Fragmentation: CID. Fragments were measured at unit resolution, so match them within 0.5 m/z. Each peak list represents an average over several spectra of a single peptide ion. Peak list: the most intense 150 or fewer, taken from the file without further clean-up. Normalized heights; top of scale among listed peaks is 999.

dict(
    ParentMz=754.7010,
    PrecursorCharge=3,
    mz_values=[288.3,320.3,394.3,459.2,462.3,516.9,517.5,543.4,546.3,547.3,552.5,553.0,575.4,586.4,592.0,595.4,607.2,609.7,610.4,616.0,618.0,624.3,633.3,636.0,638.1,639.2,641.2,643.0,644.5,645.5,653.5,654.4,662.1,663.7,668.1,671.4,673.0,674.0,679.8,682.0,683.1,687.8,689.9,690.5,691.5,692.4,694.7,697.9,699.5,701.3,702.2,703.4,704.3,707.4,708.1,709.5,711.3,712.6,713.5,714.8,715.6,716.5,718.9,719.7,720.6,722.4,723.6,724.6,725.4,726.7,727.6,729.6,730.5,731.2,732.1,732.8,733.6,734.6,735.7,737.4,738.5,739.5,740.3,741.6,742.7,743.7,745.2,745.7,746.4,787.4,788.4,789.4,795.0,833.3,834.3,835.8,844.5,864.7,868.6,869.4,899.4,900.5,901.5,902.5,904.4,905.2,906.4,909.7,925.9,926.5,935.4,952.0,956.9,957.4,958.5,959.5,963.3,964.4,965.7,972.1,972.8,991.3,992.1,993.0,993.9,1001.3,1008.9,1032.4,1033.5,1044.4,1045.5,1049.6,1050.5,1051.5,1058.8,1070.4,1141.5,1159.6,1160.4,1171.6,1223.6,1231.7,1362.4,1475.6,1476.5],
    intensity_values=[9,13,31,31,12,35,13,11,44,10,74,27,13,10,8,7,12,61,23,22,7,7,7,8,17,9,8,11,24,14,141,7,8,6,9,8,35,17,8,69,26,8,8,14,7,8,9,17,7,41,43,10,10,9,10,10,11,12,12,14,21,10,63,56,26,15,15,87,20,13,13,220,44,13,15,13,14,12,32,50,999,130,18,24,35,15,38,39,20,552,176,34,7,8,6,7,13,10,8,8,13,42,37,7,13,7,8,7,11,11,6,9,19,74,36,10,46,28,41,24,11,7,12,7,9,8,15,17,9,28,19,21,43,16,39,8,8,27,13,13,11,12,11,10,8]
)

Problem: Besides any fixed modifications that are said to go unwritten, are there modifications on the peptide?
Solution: No, nothing to report.

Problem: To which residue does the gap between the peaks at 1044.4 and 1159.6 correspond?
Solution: A gap of 115.2 fits aspartate (D), residue mass 115.0.

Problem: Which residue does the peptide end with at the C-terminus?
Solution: K, that is, lysine.

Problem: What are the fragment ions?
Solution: 787.4 [y7]; 394.3 [y7 2+]; 900.5 [y8 +I]; 957.4 [y9 +G]; 1044.4 [y10 +S]; 1159.6 [y11 +D]; 616.0 [y12 2+ +A]; 715.6 [y14 2+ +AQ]; 972.1 [y19 2+]; 516.9 [b9 2+]; 552.5 [b10 2+ +A]; 609.7 [b11 2+ +D]; 653.5 [b12 2+ +S]; 682.0 [b13 2+ +G]; 738.5 [b14 2+ +I]; 965.7 [b18 2+]; 729.6 [b14-H2O 2+]; 788.4 [y7 13C]; 958.5 [y9 13C]; 1045.5 [y10 13C]; 1160.4 [y11 13C]

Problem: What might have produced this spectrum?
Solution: YRPASEEAQADSGIPDLESVK (0.99)

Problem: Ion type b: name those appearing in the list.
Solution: b9, b10, b11, b12, b13, b14 and b18.

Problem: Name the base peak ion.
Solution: m/z 738.5 = b14 2+; the first 14 residues (YRPASEEAQADSGI), charge 2+.